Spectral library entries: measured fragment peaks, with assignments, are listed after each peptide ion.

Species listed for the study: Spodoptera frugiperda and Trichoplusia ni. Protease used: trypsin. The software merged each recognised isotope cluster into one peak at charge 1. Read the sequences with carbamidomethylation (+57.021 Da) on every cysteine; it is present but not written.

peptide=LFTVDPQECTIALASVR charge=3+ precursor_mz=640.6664
120.081 | 27 (immonium F)
126.058 | 2
128.487 | 2
129.066 | 2
129.102 | 5
129.222 | 3
133.043 | 3 (immonium C(cam))
173.127 | 5 (internal-TV-CO)
175.120 | 5 (y1+)
178.239 | 6
187.145 | 13
195.560 | 3
201.124 | 3 (internal-TV)
226.118 | 11 (internal-PQ)
233.166 | 28 (a2+)
261.160 | 19 (b2+)
314.188 | 4
316.152 | 6 (internal-TVD)
344.196 | 6 (b3-H2O+)
355.161 | 15 (internal-PQE)
361.217 | 12 (y3+)
432.257 | 29 (y4+)
470.189 | 3 (internal-DPQE)
545.342 | 38 (y5+)
551.270 | 3
558.295 | 4 (b5-H2O+)
576.297 | 5 (b5+)
616.378 | 100 (y6+)
650.316 | 7
729.463 | 28 (y7+)
796.453 | 5
801.419 | 5 (b7+)
830.504 | 25 (y8+)
831.524 | 4
864.451 | 20
875.001 | 4
990.542 | 20 (y9+)
1119.580 | 18 (y10+)
1191.549 | 6 (b10+)
1344.705 | 17 (y12+)
Estimated probability: 99%

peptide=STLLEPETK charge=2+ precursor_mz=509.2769
129.103 | 6 (y1-H2O+)
130.086 | 4 (y1-NH3+)
132.081 | 3
136.076 | 1
143.082 | 13
147.113 | 8 (y1+)
159.092 | 24
161.092 | 25 (a2+)
166.062 | 5
170.060 | 23
171.077 | 10 (b2-H2O+)
175.119 | 1
178.134 | 1
187.086 | 1
187.145 | 9 (internal-TL-CO)
189.087 | 27 (b2+)
197.128 | 3 (internal-TL-H2O)
199.181 | 12 (internal-LL-CO)
204.113 | 5
215.118 | 1
215.139 | 6 (internal-TL)
223.155 | 5
227.102 | 5 (internal-EP)
227.176 | 8 (internal-LL)
230.150 | 3 (y2-H2O+)
234.123 | 5
243.134 | 1 (internal-LE)
248.160 | 20 (y2+)
251.151 | 14
256.166 | 4
260.197 | 5
284.161 | 35 (b3-H2O+)
298.119 | 5
302.170 | 10 (b3+)
315.136 | 2
328.150 | 7 (internal-PET)
338.137 | 1
356.219 | 3 (internal-LLE)
359.195 | 3 (y3-H2O+)
377.204 | 3 (y3+)
384.732 | 1
387.268 | 1
415.242 | 3
415.731 | 1
444.175 | 1
456.246 | 5 (y4-H2O+)
474.256 | 100 (y4+)
499.286 | 1
500.271 | 8 (parent-H2O++)
500.767 | 1 (parent-NH3++)
517.302 | 4
555.206 | 2
585.288 | 34 (y5-H2O+)
603.299 | 40 (y5+)
632.329 | 5
698.377 | 1 (y6-H2O+)
703.363 | 24
716.383 | 80 (y6+)
751.421 | 1
768.452 | 45
814.396 | 28
829.467 | 67 (y7+)
831.421 | 9
983.454 | 5
Estimated probability: 99%

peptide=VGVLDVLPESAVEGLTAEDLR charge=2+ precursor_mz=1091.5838
157.097 | 1 (b2+)
175.119 | 1 (y1+)
178.210 | 4
211.145 | 1 (internal-LP)
256.166 | 6 (b3+)
270.182 | 1 (internal-GVL)
271.899 | 1
288.204 | 14 (y2+)
328.188 | 5 (internal-VLD)
369.250 | 2 (b4+)
371.195 | 2
385.210 | 4 (internal-GVLD)
438.278 | 2
439.258 | 1 (internal-VLPE)
466.268 | 2 (b5-H2O+)
470.263 | 1
481.296 | 1
484.279 | 13 (b5+)
538.322 | 2
552.336 | 2
555.354 | 1 (a6+)
583.348 | 5 (b6+)
597.362 | 4
696.428 | 1 (b7+)
699.395 | 1
874.467 | 5 (y8+)
1003.500 | 2 (y9+)
1004.519 | 2 (y19-H2O++)
1102.589 | 2 (y10+)
1174.592 | 1
1260.639 | 5 (y12+)
1390.683 | 2
1468.726 | 2 (y14-H2O+)
1470.742 | 1
1486.740 | 100 (y14+)
1599.820 | 21 (y15+)
1601.840 | 2
1698.902 | 3 (y16+)
1813.932 | 2 (y17+)
1834.896 | 1
Estimated probability: 99%